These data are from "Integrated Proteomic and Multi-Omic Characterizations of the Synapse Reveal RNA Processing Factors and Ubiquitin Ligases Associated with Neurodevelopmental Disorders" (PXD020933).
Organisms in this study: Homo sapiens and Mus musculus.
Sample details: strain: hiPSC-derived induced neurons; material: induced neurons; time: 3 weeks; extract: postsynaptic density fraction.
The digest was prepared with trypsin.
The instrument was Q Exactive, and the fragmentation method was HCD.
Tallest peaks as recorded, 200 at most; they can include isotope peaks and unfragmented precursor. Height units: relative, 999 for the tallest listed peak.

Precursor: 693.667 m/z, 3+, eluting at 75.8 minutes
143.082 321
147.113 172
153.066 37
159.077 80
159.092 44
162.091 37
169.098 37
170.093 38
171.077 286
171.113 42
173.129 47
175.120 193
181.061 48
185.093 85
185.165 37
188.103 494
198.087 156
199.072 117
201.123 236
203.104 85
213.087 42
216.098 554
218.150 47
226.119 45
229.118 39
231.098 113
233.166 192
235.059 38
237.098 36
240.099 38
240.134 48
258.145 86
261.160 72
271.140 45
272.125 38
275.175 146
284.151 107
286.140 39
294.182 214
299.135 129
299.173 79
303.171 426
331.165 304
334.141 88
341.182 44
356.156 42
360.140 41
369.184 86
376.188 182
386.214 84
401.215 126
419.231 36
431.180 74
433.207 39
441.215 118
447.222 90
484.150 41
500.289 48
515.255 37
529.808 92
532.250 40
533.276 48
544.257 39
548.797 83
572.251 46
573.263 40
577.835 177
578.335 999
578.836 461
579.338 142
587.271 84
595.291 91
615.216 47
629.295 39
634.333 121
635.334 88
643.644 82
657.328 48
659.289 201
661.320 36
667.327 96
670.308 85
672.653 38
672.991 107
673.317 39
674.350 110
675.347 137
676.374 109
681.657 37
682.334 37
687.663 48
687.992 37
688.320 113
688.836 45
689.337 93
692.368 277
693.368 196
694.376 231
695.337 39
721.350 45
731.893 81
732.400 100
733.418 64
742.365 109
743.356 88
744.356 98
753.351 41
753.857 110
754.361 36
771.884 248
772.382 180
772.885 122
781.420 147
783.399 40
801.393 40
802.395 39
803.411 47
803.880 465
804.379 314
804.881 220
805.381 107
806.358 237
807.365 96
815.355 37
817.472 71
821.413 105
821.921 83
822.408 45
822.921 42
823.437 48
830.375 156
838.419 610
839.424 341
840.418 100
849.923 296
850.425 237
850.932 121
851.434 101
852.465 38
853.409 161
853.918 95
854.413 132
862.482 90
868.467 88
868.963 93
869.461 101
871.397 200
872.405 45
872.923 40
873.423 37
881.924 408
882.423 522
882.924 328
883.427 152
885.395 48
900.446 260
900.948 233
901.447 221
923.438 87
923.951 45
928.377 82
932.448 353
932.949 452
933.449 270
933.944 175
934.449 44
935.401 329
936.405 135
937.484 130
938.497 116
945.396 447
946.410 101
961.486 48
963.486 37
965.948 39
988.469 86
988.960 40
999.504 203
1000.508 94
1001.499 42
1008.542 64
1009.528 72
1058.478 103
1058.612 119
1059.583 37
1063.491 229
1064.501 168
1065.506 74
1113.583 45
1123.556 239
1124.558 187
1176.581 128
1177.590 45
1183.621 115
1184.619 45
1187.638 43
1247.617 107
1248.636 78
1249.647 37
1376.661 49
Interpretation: NTTGVTEEALKEFSMM(ox)FK
Assignment confidence: 90%
Other possibilities: NTTGVTEEALKEFSM(ox)MFK, probability 10%
Positional isomers that this scan does not fully resolve.
Modifications: oxidation on M16
Chemical formula: C90H143N21O31S2
Explained intensity: 45%
Bond coverage: 15 of 17
Measured neutral mass: 2077.979 Da
Fragment assignments, assuming the first: 147.113 is y1 | 188.103 is a2 | 198.087 is b2-H2O | 199.072 is b2-NH3 | 216.098 is b2 | 240.134 is int TGV-H2O | 258.145 is int TGV | 294.182 is y2 | 299.135 is b3-H2O | 356.156 is b4-H2O | 360.140 is int TEE | 431.180 is int TEEA | 441.215 is y3 | 532.250 is y8++ | 595.291 is y5-CH4SO | 659.289 is y5 | 687.663 is precursor-H2O+++ | 687.992 is precursor-H2O+++ M+1 | 688.836 is y11++ | 742.365 is y6-CH4SO | 744.356 is y12-H2O++ | 753.351 is y12++ | 771.884 is y13-CH4SO++ | 772.382 is y13-CH4SO++ M+1 | 772.885 is y13-CH4SO++ M+2 | 803.880 is y13++ | 804.379 is y13++ M+1 | 804.881 is y13++ M+2 | 805.381 is y13++ M+3 | 806.358 is y6 | 807.365 is y6 M+1 | 821.413 is y14-CH4SO++ | 821.921 is y14-CH4SO++ M+1 | 849.923 is y15-CH4SO++ | 850.425 is y15-CH4SO++ M+1 | 850.932 is y15-CH4SO++ M+2 | 853.409 is y14++ | 871.397 is y7-CH4SO | 872.405 is y7-CH4SO M+1 | 872.923 is y15-H2O++ | 873.423 is y15-H2O++ M+1 | 881.924 is y15++ | 882.423 is y15++ M+1 | 882.924 is y15++ M+2 | 883.427 is y15++ M+3 | 885.395 is b9-H2O | 900.446 is y16-CH4SO++ | 900.948 is y16-CH4SO++ M+1 | 901.447 is y16-CH4SO++ M+2 | 923.438 is y16-H2O++ | 932.448 is y16++ | 932.949 is y16++ M+1 | 933.449 is y16++ M+2 | 933.944 is y16++ M+3 | 935.401 is y7 | 936.405 is y7 M+1 | 999.504 is y8-CH4SO | 1000.508 is y8-CH4SO M+1 | 1063.491 is y8 | 1064.501 is y8 M+1 | 1065.506 is y8 M+2 | 1176.581 is y9 | 1177.590 is y9 M+1 | 1183.621 is y10-CH4SO | 1184.619 is y10-CH4SO M+1 | 1247.617 is y10 | 1376.661 is y11
Likely interfering peptide: IFDAVGFTFPNR, 2+, precursor 692.36. Ions: 175.120 is y1 | 261.160 is b2 | 376.188 is b3 | 386.214 is y3 | 447.222 is b4 | 634.333 is y5 | 838.419 is y7 | 851.434 is b8 | 937.484 is y8 | 1123.556 is y10